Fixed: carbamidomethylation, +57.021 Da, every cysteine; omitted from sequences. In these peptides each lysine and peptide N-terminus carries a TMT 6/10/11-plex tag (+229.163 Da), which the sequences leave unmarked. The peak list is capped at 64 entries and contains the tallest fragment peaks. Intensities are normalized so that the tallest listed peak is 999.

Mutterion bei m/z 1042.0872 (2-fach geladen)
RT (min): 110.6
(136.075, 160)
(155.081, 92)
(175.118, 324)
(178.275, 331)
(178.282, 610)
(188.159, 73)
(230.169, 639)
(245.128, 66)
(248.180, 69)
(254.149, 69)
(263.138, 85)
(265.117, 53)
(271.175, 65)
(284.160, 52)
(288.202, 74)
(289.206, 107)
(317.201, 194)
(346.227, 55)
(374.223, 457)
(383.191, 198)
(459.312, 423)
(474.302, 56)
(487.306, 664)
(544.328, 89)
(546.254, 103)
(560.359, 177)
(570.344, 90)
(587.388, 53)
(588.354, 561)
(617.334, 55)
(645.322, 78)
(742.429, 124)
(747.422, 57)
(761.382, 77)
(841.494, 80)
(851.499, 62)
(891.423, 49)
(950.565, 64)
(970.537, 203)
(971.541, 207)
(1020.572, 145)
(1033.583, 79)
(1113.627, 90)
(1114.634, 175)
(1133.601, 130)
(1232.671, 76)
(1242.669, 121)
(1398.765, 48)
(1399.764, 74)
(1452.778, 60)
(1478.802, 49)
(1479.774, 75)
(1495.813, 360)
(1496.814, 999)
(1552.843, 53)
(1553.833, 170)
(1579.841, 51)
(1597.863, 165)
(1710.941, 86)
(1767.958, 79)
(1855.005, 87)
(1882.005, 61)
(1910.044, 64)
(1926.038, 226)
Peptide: SGLTPGVEYVYTISVLR - confident
Molecular formula: C93[13C]4H156N21[15N]O28; Intensity explained: 61%; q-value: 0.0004; Observed mass: 2082.160 Da; Cleavage: one end was not made by the enzyme; Stretches of unproven order: Y11-T12, S14-V15
Labelled peaks: imm(Y) at 136.08; internal-PG at 155.08; y1 at 175.12; tag ion at 230.17; internal-PGV at 254.15; internal-YV at 263.14; internal-YT at 265.12; y2-NH3 at 271.18; y2 at 288.20; a1 at 289.21; b1 at 317.20; a2 at 346.23; b2 at 374.22; internal-PGVE at 383.19; a3 at 459.31; y4 at 474.30; b3 at 487.31; internal-PGVEY at 546.25; a4 at 560.36; b4-H2O at 570.34; y5 at 587.39; b4 at 588.35; internal-PGVEYV at 645.32; b6 at 742.43; b7 at 841.49; y7 at 851.50; y8 at 950.57; b8 at 970.54; b8 M+1 at 971.54; y9 at 1113.63; b9 at 1133.60; b10 at 1232.67; y10 at 1242.67; y12 at 1398.77; y12 M+1 at 1399.76; y13 at 1495.81; y14-NH3 at 1579.84

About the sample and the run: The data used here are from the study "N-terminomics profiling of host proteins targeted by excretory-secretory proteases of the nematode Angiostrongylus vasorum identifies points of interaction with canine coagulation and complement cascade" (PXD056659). The study covers Canis lupus familiaris and Angiostrongylus vasorum. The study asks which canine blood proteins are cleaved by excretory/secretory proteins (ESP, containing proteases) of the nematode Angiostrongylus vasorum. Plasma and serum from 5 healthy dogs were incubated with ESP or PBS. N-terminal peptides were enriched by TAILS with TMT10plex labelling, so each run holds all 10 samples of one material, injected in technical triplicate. Digest: trypsin. Fragmentation was carried out by HCD, with Orbitrap Fusion Lumos as the instrument.